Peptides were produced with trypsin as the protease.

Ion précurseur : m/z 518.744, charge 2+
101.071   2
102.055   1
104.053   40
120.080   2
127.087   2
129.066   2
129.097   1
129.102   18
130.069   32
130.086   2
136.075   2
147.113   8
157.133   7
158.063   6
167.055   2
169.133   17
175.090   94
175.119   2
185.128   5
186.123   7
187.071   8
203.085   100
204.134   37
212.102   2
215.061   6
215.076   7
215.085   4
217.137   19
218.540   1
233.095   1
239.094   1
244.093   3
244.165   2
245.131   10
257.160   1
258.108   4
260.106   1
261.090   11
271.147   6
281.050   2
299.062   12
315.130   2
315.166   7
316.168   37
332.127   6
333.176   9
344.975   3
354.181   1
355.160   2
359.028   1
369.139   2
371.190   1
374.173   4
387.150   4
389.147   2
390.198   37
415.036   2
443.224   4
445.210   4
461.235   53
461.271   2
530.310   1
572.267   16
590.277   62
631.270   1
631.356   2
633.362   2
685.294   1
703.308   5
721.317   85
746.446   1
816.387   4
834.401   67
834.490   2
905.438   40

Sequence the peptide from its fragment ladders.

At charge 2+, a precursor m/z of 518.744 gives a neutral mass of 1035.473 Da.

y series, read from the C-terminus, beginning at water plus a proton (19.018):
y1 147.113: +128.095 = K
y2 204.134: +57.021 = G
y3 333.176: +129.042 = E
y4 390.198: +57.022 = G
y5 461.235: +71.037 = A
y6 590.277: +129.042 = E
y7 721.317: +131.040 = M
y8 834.401: +113.084 = L/I
y9 905.438: +71.037 = A
The last y ion falls 131.04 short of MH+, which corresponds to M

For the b series, read from the N-terminus and start from a proton (1.007):
b2 203.085: +202.078 = possibly A + M, or D + S, or T + T (order not shown)
b3 316.168: +113.083 = L/I

The match is the peptide MALMEAGEGK. Its calculated mass is 1035.473 Da. These steps cannot tell L from I.

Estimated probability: 0.99
Annotated peaks:
* 101.071 = internal AG-CO
* 102.055 = imm. E
* 104.053 = imm. M
* 129.066 = internal AG
* 129.102 = y1-H2O
* 130.086 = y1-NH3
* 147.113 = y1
* 157.133 = internal AL-CO
* 175.090 = a2
* 185.128 = internal AL
* 186.123 = y2-H2O
* 187.071 = internal GE
* 203.085 = b2
* 204.134 = y2
* 217.137 = internal LM-CO
* 233.095 = internal ME-CO
* 244.093 = internal GEG
* 245.131 = internal LM
* 258.108 = internal EAG
* 261.090 = internal ME
* 315.130 = internal AGEG
* 315.166 = y3-H2O
* 316.168 = b3
* 332.127 = internal MEA
* 333.176 = y3
* 374.173 = internal LME
* 387.150 = internal EAGE
* 389.147 = internal MEAG
* 390.198 = y4
* 443.224 = y5-H2O
* 445.210 = internal ALME
* 461.235 = y5
* 572.267 = y6-H2O
* 590.277 = y6
* 703.308 = y7-H2O
* 721.317 = y7
* 816.387 = y8-H2O
* 834.401 = y8
* 905.438 = y9